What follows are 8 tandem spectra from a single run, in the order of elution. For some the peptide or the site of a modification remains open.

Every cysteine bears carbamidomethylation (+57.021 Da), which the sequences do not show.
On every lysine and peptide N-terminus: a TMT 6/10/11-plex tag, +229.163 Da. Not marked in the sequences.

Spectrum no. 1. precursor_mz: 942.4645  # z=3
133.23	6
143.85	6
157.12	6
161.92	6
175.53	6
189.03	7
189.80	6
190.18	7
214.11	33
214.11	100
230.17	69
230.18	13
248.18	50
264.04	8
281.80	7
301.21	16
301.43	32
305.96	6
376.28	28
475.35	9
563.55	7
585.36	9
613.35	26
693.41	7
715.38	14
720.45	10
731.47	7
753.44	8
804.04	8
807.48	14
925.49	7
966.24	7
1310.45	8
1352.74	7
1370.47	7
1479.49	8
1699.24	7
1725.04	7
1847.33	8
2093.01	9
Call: no peptide assigned

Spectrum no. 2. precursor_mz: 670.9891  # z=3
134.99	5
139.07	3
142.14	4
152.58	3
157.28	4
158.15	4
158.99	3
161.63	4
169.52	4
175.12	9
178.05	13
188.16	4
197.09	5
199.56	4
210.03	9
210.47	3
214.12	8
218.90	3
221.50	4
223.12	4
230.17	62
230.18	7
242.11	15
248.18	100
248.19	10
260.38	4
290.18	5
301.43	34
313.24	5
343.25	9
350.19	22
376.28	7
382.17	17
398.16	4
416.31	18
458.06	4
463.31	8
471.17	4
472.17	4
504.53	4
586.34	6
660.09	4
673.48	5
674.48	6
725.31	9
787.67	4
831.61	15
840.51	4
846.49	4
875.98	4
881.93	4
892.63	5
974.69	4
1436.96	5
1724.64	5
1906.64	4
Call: no confident match

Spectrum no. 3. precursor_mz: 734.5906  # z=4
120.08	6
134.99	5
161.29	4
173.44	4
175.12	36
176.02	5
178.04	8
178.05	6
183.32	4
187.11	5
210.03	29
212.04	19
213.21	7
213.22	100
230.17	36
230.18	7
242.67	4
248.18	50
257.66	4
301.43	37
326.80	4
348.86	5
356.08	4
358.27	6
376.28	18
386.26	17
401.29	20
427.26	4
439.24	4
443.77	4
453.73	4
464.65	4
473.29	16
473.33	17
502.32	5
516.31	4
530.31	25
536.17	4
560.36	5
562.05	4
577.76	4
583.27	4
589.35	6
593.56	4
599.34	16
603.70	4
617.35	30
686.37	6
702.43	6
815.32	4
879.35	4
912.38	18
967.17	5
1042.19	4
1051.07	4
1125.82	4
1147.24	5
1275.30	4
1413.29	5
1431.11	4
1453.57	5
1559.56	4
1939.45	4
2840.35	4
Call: no peptide assigned

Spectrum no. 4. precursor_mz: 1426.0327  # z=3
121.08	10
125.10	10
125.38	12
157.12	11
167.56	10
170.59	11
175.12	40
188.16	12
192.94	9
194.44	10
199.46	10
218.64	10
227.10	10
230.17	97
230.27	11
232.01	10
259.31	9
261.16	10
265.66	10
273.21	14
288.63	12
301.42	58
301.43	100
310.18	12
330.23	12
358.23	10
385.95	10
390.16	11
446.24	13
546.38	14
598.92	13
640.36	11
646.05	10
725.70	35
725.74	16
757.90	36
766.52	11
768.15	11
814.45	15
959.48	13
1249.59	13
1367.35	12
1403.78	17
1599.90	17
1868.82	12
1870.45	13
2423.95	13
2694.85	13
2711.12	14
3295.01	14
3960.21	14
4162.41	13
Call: not identified

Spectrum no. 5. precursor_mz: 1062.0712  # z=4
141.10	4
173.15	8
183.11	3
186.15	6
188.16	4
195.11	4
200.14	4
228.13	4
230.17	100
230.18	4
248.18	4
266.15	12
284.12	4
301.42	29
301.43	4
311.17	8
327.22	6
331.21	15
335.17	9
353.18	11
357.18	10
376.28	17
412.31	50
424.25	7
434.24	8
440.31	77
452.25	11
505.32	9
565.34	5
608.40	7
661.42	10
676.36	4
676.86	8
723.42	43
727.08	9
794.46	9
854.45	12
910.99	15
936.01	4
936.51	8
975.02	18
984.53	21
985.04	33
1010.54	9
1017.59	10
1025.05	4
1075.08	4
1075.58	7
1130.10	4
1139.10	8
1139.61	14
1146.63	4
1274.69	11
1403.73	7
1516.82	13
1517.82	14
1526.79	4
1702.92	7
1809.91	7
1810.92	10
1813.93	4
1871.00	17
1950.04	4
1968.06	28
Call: no peptide assigned

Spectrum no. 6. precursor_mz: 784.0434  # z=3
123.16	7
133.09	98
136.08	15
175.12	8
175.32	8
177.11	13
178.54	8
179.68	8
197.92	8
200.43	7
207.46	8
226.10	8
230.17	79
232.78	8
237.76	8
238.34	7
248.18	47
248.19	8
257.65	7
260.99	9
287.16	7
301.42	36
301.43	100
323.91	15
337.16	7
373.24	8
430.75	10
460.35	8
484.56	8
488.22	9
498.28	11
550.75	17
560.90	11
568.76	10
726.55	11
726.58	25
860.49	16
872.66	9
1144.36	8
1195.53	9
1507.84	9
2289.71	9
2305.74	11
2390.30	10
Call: not identified

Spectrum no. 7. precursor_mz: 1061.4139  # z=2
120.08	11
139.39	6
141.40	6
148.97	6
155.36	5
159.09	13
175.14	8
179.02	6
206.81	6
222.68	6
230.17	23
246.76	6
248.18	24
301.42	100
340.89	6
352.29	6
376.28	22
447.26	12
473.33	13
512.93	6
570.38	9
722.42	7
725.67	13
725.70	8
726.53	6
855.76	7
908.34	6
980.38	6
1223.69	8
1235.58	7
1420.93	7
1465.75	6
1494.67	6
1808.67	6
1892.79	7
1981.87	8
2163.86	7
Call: no reliable match

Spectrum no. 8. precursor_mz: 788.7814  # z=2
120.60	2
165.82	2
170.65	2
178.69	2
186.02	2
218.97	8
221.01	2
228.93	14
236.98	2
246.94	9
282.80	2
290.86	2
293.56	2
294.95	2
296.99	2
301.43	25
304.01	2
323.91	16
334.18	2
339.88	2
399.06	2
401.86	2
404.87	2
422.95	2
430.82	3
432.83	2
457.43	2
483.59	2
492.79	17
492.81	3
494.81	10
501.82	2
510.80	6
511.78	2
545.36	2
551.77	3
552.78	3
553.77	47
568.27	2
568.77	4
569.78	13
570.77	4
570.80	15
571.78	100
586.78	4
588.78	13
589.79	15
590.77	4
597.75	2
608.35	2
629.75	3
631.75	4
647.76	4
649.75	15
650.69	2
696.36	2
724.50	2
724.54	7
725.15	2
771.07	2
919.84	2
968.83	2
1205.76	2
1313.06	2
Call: no confident match

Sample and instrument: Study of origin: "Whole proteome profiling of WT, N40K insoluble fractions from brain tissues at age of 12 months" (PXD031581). Sample: Mus musculus. Recorded for this sample: run type: fraction series; material: hippocampus; time: 12 months of age; extract: RIPA-insoluble fraction (8 M urea, 2% SDS); tmt mix: wild type and N40K transgenic; fraction: 35. Digestion was done with trypsin. These are HCD spectra acquired on Q Exactive HF.